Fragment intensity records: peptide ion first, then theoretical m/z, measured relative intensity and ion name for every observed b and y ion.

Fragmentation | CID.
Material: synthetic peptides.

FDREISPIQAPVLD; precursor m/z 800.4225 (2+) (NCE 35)
  (247.13,300) "y2"
  (419.20,200) "b3"
  (443.25,4700) "y4"
  (514.29,2900) "y5"
  (548.25,400) "b4"
  (579.30,1000) "b10(2+)"
  (627.83,700) "b11(2+)"
  (642.35,1400) "y6"
  (661.33,4900) "b5"
  (669.37,700) "y12(2+)"
  (677.36,3301) "b12(2+)"
  (726.89,1000) "y13(2+)"
  (733.90,5698) "b13(2+)"
  (748.36,5200) "b6"
  (755.43,200) "y7"
  (852.48,5000) "y8"
  (939.51,3899) "y9"
  (958.50,3301) "b8"
  (1052.60,200) "y10"
  (1086.56,6201) "b9"
  (1157.59,10000) "b10"
  (1181.64,100) "y11"
  (1353.72,1000) "b12"

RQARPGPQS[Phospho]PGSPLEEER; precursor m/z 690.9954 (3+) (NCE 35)
  (256.66,700) "b4(2+)"
  (285.17,200) "b2"
  (304.16,2600) "y2"
  (305.18,500) "b5(2+)"
  (333.69,500) "b6(2+)"
  (356.20,300) "b3"
  (382.22,1300) "b7(2+)"
  (386.70,300) "y6(2+)"
  (430.21,100) "y7(2+)"
  (433.20,1200) "y3"
  (446.25,1000) "b8(2+)"
  (458.72,300) "y8(2+)"
  (507.25,1200) "y9(2+)"
  (512.31,1600) "b4"
  (529.75,800) "b9(2+)"
  (562.25,700) "y4"
  (578.27,200) "b10(2+)"
  (590.75,400) "y10(2+)"
  (606.79,800) "b11(2+)"
  (609.36,700) "b5"
  (650.30,1200) "b12(2+)"
  (654.78,700) "y11(2+)"
  (666.38,400) "b6"
  (675.33,600) "y5"
  (698.83,100) "b13(2+)"
  (703.30,100) "y12(2+)"
  (731.81,800) "y13(2+)"
  (755.37,400) "b14(2+)"
  (763.43,200) "b7"
  (772.38,2900) "y6"
  (780.34,2000) "y14(2+)"
  (819.89,900) "b15(2+)"
  (858.39,200) "y15(2+)"
  (859.42,800) "y7"
  (884.41,1000) "b16(2+)"
  (891.49,400) "b8"
  (893.91,300) "y16(2+)"
  (916.44,400) "y8"
  (948.93,700) "b17(2+)"
  (957.94,500) "y17(2+)"
  (1013.49,10000) "y9"
  (1058.49,400) "b9"
  (1180.49,100) "y10"
  (1559.67,100) "y14"

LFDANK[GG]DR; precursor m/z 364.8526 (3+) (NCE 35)
  (175.12,400) "y1"
  (261.16,1899) "b2"
  (266.65,400) "y3(2+)"
  (290.15,1600) "y2"
  (323.67,700) "y4(2+)"
  (359.19,1100) "y5(2+)"
  (376.19,400) "b3"
  (402.21,200) "b6(2+)"
  (416.70,7998) "y6(2+)"
  (447.22,300) "b4"
  (459.72,200) "b7(2+)"
  (490.23,10000) "y7(2+)"
  (532.28,500) "y3"
  (646.33,400) "y4"
  (717.36,100) "y5"

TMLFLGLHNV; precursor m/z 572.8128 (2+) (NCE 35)
  (232.13,700) "y2"
  (233.10,3899) "b2"
  (346.18,2800) "b3"
  (369.19,3601) "y3"
  (456.77,2000) "y8(2+)"
  (457.25,800) "b8(2+)"
  (482.27,1700) "y4"
  (493.25,2800) "b4"
  (514.27,3799) "b9(2+)"
  (522.29,400) "y9(2+)"
  (539.29,10000) "y5"
  (606.33,3201) "b5"
  (652.38,5801) "y6"
  (663.35,800) "b6"
  (776.44,1899) "b7"
  (799.45,6299) "y7"
  (912.53,7798) "y8"
  (913.50,4800) "b8"
  (1027.54,400) "b9"

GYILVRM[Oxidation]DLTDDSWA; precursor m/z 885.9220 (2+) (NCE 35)
  (276.13,404) "y2"
  (334.18,202) "b3"
  (363.17,202) "y3"
  (425.24,202) "b7(2+)"
  (447.26,202) "b4"
  (482.75,202) "b8(2+)"
  (539.29,303) "b9(2+)"
  (546.33,404) "b5"
  (589.82,202) "b10(2+)"
  (593.22,404) "y5"
  (613.26,404) "y10(2+)"
  (647.33,404) "b11(2+)"
  (694.27,1616) "y6"
  (702.43,1010) "b6"
  (704.84,909) "b12(2+)"
  (719.34,707) "y12(2+)"
  (748.36,3132) "b13(2+)"
  (775.88,1313) "y13(2+)"
  (807.35,606) "y7"
  (841.40,10000) "b14(2+)"
  (849.47,2020) "b7"
  (857.41,1212) "y14(2+)"
  (922.38,303) "y8"
  (964.49,808) "b8"
  (1069.41,606) "y9"
  (1077.58,3838) "b9"
  (1178.62,2020) "b10"
  (1225.52,909) "y10"
  (1293.65,1111) "b11"
  (1324.58,404) "y11"
  (1408.68,1111) "b12"
  (1437.67,202) "y12"
  (1495.71,2627) "b13"

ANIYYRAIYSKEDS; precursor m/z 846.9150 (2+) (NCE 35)
  (299.17,200) "b3"
  (462.23,100) "b4"
  (478.21,500) "y4"
  (565.25,1200) "y5"
  (625.30,200) "b5"
  (672.36,200) "b11(2+)"
  (697.83,500) "y11(2+)"
  (728.31,3799) "y6"
  (736.88,4600) "b12(2+)"
  (754.38,800) "y12(2+)"
  (781.40,700) "b6"
  (794.39,10000) "b13(2+)"
  (811.40,400) "y13(2+)"
  (852.44,300) "b7"
  (912.43,200) "y8"
  (965.52,4299) "b8"
  (1068.53,400) "y9"
  (1128.58,4099) "b9"
  (1215.62,1899) "b10"
  (1231.60,700) "y10"
  (1343.71,800) "b11"
  (1394.66,600) "y11"

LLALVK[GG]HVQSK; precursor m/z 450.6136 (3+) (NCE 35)
  (227.18,700) "b2"
  (298.21,100) "b3"
  (420.74,200) "y6(2+)"
  (470.27,300) "y7(2+)"
  (526.81,500) "y8(2+)"
  (562.33,10000) "y9(2+)"
  (618.87,700) "y10(2+)"

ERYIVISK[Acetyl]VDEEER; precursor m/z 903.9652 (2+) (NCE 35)
  (286.15,500) "b2"
  (304.16,1600) "y2"
  (431.25,100) "b7(2+)"
  (433.20,900) "y3"
  (449.21,200) "b3"
  (517.24,100) "y8(2+)"
  (562.30,6699) "b4"
  (623.32,100) "y10(2+)"
  (661.37,500) "b5"
  (677.27,800) "y5"
  (679.86,100) "y11(2+)"
  (687.87,200) "b11(2+)"
  (761.39,200) "y12(2+)"
  (774.45,900) "b6"
  (776.34,700) "y6"
  (839.44,8999) "y13(2+)"
  (861.48,3601) "b7"
  (946.45,300) "y7"
  (1031.59,700) "b8"
  (1033.48,2200) "y8"
  (1130.66,700) "b9"
  (1146.56,1500) "y9"
  (1245.63,10000) "y10"
  (1358.72,800) "y11"
  (1374.73,1600) "b11"
  (1503.77,2500) "b12"
  (1521.78,1300) "y12"
  (1632.81,1600) "b13"

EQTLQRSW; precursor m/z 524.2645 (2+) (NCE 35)
  (205.10,5308) "y1"
  (258.11,988) "b2"
  (292.13,4075) "y2"
  (345.19,123) "y5(2+)"
  (359.16,617) "b3"
  (378.70,370) "b6(2+)"
  (395.71,1111) "y6(2+)"
  (422.22,1852) "b7(2+)"
  (448.23,8521) "y3"
  (459.74,1111) "y7(2+)"
  (472.24,617) "b4"
  (576.29,10000) "y4"
  (600.30,494) "b5"
  (689.37,1482) "y5"
  (756.40,1357) "b6"
  (790.42,2469) "y6"
  (843.43,3086) "b7"
  (918.48,370) "y7"

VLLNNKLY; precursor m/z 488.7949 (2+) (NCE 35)
  (182.08,3501) "y1"
  (213.16,3799) "b2"
  (295.17,500) "y2"
  (326.24,800) "b3"
  (341.72,200) "b6(2+)"
  (382.72,1500) "y6(2+)"
  (398.26,1200) "b7(2+)"
  (423.26,400) "y3"
  (439.26,1200) "y7(2+)"
  (440.29,300) "b4"
  (537.30,800) "y4"
  (554.33,200) "b5"
  (651.35,3401) "y5"
  (682.42,1200) "b6"
  (764.43,10000) "y6"
  (795.51,7402) "b7"
  (877.51,500) "y7"

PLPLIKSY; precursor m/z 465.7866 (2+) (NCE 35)
  (182.08,300) "y1"
  (211.14,3201) "b2"
  (269.11,300) "y2"
  (360.72,3999) "y6(2+)"
  (397.21,200) "y3"
  (417.26,200) "y7(2+)"
  (421.28,100) "b4"
  (510.29,300) "y4"
  (534.36,200) "b5"
  (623.38,100) "y5"
  (662.46,300) "b6"
  (720.43,10000) "y6"
  (749.49,100) "b7"